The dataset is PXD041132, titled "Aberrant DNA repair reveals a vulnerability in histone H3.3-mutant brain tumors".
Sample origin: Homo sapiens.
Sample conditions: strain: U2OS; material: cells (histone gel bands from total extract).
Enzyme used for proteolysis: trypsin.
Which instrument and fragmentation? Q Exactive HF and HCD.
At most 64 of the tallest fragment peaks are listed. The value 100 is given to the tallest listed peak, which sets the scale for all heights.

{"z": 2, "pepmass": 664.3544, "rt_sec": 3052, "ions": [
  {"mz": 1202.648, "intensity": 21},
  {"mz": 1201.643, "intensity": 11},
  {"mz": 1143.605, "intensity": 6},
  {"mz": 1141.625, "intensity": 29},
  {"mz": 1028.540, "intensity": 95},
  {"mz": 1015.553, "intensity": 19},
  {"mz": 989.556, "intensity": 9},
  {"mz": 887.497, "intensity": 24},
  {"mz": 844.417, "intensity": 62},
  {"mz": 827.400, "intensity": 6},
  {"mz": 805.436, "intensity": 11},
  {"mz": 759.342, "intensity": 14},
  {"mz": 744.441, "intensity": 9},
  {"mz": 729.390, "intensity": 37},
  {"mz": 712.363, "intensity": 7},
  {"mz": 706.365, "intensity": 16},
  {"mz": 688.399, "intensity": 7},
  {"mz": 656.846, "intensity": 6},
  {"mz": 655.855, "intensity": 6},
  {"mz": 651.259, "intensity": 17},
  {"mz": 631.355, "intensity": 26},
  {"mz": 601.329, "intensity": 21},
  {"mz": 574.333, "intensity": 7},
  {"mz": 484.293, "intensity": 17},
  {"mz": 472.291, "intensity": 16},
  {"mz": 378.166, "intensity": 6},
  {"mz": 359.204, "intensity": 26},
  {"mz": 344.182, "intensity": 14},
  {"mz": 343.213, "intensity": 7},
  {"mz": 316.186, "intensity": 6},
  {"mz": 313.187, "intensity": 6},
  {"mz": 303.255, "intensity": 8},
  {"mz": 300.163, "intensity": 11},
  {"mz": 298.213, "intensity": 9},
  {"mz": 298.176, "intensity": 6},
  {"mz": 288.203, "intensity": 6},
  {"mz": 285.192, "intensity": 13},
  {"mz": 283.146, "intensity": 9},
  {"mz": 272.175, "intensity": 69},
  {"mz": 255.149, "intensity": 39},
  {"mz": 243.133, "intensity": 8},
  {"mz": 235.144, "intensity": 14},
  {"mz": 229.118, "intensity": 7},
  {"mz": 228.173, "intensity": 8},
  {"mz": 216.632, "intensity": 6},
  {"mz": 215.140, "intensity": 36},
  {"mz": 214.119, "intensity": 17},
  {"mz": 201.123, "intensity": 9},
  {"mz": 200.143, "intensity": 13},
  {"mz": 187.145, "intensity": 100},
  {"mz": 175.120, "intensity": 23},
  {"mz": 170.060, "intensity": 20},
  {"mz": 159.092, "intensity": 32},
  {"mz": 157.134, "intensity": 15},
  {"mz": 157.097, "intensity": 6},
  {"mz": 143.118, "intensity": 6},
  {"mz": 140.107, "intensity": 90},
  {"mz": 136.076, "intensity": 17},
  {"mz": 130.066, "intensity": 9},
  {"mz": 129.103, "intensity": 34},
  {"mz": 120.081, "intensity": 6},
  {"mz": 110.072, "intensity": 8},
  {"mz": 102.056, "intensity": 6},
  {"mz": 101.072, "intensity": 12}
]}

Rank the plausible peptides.
WLK[Propionyl]DQELSPR
Certainty: very likely

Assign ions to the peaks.
101.072: Q immonium; 102.056: E immonium; 159.092: W immonium; 175.120: y1+; 255.149: y2-NH3+; 272.175: y2+; 298.176: int LSP; 359.204: y3+; 472.291: y4+; 484.293: b3+; 601.329: y5+; 712.363: y6-NH3+; 729.390: y6+; 827.400: y7-NH3+; 844.417: y7+; 1028.540: y8+; 1141.625: y9+